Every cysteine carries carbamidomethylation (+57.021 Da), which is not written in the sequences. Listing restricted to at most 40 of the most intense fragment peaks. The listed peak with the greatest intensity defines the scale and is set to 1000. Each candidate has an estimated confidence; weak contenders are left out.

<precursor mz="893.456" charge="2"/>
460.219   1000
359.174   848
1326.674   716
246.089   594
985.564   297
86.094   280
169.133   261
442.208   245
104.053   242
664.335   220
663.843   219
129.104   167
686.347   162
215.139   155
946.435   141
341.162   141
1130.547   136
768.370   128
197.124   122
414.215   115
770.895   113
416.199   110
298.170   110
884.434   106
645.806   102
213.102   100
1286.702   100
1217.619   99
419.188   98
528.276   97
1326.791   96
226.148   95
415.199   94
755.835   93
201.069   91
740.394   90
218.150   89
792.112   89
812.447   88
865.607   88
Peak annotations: 460.219 b4, 359.174 b3, 1326.674 y12, 246.089 b2, 86.094 imm(L/I), 442.208 b4-H2O, 104.053 imm(M), 663.843 y12++, 686.347 y6, 215.139 int. LT, 946.435 y8, 341.162 b3-H2O, 1130.547 y10, 770.895 y14++, 884.434 parent-H2O++, 528.276 y4, 218.150 y2
Peptide call: MNLTPVALMEGTYFAK (confidence 99%)
Mods: none | Calculated monoisotopic mass: 1784.8841 Da | Explained intensity: 65% | Protein match: Glutathione reductase (GR, A0A6G8IU05) | Location: 340-355 | Neutral mass: 1784.897 Da

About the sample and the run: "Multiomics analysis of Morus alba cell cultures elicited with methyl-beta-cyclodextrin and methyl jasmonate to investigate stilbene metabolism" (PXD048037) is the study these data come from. The sample was taken from Morus alba. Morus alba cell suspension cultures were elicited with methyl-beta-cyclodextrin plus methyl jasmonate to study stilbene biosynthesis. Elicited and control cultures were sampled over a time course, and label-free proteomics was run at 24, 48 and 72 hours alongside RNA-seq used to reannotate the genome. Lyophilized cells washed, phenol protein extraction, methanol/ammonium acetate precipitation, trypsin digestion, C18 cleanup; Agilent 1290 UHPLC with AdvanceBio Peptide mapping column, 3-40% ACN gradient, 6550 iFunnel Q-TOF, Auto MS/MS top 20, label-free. Experimental condition: material: suspension culture cells; extract: total protein, phenol extraction, tryptic digest. The sample was digested using trypsin. Instrument = 6550 iFunnel Q-TOF LC/MS; fragmentation = CID.